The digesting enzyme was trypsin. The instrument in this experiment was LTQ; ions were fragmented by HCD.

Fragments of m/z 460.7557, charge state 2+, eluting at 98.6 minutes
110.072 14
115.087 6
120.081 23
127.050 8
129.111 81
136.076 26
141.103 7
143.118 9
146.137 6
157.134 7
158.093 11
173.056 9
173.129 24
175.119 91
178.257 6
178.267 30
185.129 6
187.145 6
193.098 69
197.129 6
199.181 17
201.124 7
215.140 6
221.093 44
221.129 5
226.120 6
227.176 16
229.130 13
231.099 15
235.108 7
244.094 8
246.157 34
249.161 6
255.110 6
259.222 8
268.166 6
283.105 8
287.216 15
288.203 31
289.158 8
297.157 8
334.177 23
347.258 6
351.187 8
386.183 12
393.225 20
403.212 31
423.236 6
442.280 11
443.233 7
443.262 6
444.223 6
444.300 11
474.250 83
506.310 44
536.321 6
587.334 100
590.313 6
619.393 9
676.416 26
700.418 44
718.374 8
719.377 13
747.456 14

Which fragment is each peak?
175.119 (y1 +R); 403.212 (y3 +PM); 474.250 (y4 +A); 587.334 (y5 +L); 700.418 (y6 +L); 221.093 (b2 +GY); 334.177 (b3 +L); 158.093 (y1-NH3); 386.183 (y3-NH3); 193.098 (a2); 157.134 (int(LA-CO)); 185.129 (int(LA)); 199.181 (int(LL-CO)); 227.176 (int(LL)); 136.076 (imm. Y)

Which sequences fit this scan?
GYLLAPMR (confident)

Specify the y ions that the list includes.
y1, y3, y4, y5 and y6.

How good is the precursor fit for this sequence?
theoretical_mz=460.7548; error=+2.0 ppm.